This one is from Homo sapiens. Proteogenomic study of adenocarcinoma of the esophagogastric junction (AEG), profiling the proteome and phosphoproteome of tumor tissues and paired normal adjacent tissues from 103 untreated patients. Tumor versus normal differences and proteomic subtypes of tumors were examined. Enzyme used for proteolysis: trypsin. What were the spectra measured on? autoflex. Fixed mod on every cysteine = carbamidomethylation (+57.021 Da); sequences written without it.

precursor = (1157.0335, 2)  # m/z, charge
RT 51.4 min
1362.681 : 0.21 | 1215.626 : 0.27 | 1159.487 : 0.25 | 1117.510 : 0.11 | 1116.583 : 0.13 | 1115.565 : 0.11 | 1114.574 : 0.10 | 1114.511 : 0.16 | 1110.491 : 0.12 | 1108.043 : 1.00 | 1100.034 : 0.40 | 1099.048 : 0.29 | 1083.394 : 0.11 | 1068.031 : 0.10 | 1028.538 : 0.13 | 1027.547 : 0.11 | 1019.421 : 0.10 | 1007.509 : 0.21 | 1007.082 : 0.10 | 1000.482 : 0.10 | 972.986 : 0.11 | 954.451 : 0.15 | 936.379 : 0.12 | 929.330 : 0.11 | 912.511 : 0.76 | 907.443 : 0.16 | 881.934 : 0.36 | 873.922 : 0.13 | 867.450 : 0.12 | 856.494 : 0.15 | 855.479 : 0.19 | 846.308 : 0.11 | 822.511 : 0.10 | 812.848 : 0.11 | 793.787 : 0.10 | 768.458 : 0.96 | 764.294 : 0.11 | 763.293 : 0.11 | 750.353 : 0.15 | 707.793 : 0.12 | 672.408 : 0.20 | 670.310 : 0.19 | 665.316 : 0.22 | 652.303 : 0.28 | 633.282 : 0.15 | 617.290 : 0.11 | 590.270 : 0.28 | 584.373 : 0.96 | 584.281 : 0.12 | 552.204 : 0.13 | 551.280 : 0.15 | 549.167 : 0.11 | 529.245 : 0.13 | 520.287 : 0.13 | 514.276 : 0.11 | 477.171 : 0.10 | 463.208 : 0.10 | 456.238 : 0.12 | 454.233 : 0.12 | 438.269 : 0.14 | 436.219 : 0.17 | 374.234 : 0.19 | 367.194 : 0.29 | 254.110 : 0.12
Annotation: 374.234 -> y4, 584.373 -> y6 +PL, 768.458 -> y8 +PS, 855.479 -> y9 +S, 912.511 -> y10 +G, 1027.547 -> y11 +D, 514.276 -> y11^2, 1114.574 -> y12 +S, 1215.626 -> y13 +T, 1362.681 -> y14 +F, 552.204 -> b5, 763.293 -> b7 +PN, 972.986 -> y20-17^2, 254.110 -> b3-98, 367.194 -> b4-98, 454.233 -> b5-98, 551.280 -> b6-98, 665.316 -> b7-98, 1000.482 -> b10-98, 1108.043 -> parent-98^2, 438.269 -> internal-PLGGI
Peptide: S[+79.9663]PSISPNTSFTSDGSPSPLGGIK
Confidence: toss-up
Competing matches: SPSIS[+79.9663]PNTSFTSDGSPSPLGGIK [toss-up]
From protein: 5'-3' exoribonuclease 2 (XRN2, Q9H0D6); Neutral mass: 2312.052 Da